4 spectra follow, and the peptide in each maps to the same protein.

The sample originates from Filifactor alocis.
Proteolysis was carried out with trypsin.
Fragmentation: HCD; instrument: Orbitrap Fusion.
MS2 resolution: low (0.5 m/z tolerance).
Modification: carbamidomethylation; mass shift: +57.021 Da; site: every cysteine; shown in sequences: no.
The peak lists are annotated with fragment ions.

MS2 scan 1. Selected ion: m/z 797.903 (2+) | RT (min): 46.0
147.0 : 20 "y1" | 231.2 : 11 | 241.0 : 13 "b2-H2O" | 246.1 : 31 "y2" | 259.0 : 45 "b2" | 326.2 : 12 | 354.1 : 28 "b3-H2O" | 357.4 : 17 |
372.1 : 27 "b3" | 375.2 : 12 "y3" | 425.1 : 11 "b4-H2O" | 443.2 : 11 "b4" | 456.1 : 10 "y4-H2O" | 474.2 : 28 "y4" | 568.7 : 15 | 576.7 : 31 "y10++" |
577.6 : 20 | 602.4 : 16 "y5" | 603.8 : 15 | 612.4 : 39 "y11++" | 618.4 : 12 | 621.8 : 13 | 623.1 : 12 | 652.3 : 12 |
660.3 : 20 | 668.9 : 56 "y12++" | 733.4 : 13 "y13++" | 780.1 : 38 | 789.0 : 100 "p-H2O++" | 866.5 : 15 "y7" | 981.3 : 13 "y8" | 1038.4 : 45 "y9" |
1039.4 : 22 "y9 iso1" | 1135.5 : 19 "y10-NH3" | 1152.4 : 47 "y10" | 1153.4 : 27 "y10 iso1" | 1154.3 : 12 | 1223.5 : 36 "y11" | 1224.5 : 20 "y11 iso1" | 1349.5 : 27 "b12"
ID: EELANGDTYKVEVK (secure)

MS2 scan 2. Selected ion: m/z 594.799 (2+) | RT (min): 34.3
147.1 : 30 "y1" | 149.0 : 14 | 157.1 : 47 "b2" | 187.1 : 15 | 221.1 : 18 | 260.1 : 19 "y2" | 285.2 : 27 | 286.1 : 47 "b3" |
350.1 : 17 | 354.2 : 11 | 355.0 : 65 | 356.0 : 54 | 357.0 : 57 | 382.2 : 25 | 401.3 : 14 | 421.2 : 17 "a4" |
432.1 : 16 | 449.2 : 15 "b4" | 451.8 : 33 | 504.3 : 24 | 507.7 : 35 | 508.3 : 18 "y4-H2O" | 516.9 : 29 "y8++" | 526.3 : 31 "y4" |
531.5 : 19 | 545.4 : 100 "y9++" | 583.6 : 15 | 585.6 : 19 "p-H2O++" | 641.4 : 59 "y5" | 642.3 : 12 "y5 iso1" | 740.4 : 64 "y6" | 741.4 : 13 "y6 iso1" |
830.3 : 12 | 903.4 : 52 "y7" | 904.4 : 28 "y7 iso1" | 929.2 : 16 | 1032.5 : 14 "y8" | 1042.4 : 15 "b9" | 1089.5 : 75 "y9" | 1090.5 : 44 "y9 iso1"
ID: VGEYVDHEIK (secure)

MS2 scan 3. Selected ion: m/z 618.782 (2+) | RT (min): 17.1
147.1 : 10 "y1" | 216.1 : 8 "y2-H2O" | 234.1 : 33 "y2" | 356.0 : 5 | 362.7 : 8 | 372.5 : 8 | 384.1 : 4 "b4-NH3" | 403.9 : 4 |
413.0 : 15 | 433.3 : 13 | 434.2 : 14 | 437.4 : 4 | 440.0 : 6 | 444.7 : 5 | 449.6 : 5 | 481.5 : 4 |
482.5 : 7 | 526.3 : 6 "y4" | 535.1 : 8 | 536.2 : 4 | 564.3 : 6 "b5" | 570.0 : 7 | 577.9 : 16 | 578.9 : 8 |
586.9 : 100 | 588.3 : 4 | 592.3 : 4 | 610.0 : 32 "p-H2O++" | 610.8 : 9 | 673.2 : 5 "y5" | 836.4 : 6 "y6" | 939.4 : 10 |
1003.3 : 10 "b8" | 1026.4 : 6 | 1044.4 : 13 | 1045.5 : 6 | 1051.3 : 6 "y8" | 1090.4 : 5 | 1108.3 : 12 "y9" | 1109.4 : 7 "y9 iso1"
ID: KGTNYM[Oxidation]YESK (secure)

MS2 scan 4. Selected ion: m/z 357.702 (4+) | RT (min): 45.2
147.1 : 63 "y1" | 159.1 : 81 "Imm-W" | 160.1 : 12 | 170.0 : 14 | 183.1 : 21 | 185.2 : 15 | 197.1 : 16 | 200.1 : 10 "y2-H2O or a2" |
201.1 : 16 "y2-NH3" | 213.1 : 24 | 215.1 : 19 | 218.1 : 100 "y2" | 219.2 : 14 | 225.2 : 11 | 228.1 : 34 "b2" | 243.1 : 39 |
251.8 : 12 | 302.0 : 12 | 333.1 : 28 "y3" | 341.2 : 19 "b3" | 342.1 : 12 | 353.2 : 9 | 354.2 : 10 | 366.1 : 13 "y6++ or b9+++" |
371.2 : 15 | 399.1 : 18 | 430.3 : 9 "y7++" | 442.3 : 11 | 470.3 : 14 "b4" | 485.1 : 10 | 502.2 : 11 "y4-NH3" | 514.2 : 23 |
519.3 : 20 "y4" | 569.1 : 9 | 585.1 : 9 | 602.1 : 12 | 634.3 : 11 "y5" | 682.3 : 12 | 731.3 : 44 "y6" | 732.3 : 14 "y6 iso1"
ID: VKLEVKPDWDAK (secure)

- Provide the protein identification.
  Copper amine oxidase domain protein (HMPREF0389_01225, D6GSY8).

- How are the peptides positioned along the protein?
  VGEYVDHEIK (294-303), EELANGDTYKVEVK (312-325), VKLEVKPDWDAK (381-392), KGTNYMYESK (547-556).

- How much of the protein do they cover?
  6% coverage, from 46 of 732 residues.